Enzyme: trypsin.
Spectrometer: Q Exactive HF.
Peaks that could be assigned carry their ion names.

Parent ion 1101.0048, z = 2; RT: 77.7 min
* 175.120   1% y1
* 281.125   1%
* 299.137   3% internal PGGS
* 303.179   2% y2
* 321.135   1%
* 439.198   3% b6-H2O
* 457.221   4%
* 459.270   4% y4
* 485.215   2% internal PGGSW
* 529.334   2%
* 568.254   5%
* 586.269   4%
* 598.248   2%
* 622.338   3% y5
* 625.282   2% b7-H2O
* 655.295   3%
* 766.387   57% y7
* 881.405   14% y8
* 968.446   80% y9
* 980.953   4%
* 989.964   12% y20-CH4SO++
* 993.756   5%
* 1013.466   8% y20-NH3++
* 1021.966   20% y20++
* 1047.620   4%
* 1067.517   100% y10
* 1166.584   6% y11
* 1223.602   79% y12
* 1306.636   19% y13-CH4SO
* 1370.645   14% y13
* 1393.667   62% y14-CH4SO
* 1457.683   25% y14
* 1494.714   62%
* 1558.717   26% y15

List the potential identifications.
GTPGGSWTSM(ox)GVVSDGSYGVQR
Estimated confidence: 99%
Competing matches: none